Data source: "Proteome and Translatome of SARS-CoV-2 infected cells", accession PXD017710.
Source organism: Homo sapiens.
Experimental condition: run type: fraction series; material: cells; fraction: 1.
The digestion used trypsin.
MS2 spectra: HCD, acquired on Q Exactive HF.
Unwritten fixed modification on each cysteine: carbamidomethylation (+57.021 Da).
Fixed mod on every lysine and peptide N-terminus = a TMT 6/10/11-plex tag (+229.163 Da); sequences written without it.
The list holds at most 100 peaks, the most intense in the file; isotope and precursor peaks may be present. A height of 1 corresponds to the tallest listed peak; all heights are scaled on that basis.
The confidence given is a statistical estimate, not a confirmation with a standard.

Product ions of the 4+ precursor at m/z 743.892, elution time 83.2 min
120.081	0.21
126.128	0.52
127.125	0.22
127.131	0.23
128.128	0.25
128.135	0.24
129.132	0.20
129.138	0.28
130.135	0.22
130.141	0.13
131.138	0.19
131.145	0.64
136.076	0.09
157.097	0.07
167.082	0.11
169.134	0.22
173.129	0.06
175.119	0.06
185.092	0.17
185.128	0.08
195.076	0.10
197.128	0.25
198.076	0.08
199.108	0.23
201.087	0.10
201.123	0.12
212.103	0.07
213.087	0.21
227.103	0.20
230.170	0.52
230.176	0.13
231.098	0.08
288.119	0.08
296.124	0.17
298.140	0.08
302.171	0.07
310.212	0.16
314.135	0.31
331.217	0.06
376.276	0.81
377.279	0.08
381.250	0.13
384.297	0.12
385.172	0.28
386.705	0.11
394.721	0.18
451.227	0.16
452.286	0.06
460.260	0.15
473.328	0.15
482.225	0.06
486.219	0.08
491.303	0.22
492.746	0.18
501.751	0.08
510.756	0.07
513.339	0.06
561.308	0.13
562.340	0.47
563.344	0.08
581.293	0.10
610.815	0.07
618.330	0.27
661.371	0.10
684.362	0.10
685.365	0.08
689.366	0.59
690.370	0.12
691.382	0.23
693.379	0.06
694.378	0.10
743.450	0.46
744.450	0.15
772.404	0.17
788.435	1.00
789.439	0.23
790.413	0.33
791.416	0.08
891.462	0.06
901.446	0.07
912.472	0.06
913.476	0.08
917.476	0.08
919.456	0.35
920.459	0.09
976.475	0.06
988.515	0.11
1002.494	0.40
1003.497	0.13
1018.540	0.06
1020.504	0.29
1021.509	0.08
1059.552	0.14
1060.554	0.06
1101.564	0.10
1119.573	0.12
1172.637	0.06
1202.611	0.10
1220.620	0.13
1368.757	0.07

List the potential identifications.
TETGATETVTPSEAPVLAAEPEADK (99%)

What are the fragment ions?
  126.128 tag reporter
  127.125 tag reporter
  127.131 tag reporter
  128.128 tag reporter
  128.135 tag reporter
  129.132 tag reporter
  129.138 tag reporter
  130.135 tag reporter
  130.141 tag reporter
  131.138 tag reporter
  131.145 tag reporter
  157.097 PS-CO internal
  167.082 PS-H2O internal
  169.134 PV-CO internal
  173.129 TV-CO internal
  185.092 PS internal
  185.128 LA internal
  197.128 PV internal
  199.108 TP internal
  201.087 EA internal
  201.123 TV internal
  213.087 ET-H2O internal
  227.103 EP internal
  230.170 whole tag
  231.098 ET internal
  288.119 ETG internal
  296.124 PSE-H2O internal
  298.140 EAP internal
  302.171 TVT internal
  310.212 PVL internal
  314.135 PSE internal
  331.217 b(1)
  376.276 y(1)
  377.279 y(1) 13C
  381.250 APVL internal
  385.172 PSEA internal
  394.721 y(5)++
  452.286 PVLAA internal
  460.260 b(2)
  482.225 PSEAP internal
  491.303 y(2)
  561.308 b(3)
  562.340 y(3)
  563.344 y(3) 13C
  581.293 PSEAPV internal
  618.330 b(4)
  661.371 a(5)
  689.366 b(5)
  690.370 b(5) 13C
  691.382 y(4)
  772.404 b(6)-H2O
  788.435 y(5)
  789.439 y(5) 13C
  790.413 b(6)
  791.416 b(6) 13C
  891.462 a(7)
  901.446 b(7)-H2O
  917.476 y(6)
  919.456 b(7)
  920.459 b(7) 13C
  988.515 y(7)
  1002.494 b(8)-H2O
  1003.497 b(8)-H2O 13C
  1018.540 y(18)-H2O++
  1020.504 b(8)
  1021.509 b(8) 13C
  1059.552 y(8)
  1060.554 y(8) 13C
  1101.564 b(9)-H2O
  1119.573 b(9)
  1172.637 y(9)
  1202.611 b(10)-H2O
  1220.620 b(10)
  1368.757 y(11)

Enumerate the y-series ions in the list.
y1, y2, y3, y4, y5, y6, y7, y8, y9 and y11.

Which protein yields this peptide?
Thioredoxin domain-containing protein 5 (TXNDC5, Q8NBS9), residues 297 to 321.

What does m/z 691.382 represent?
Ion y(4) is the peak at m/z 691.382: the last 4 residues (EADK), charge 1+.

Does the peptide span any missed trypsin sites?
No site was missed.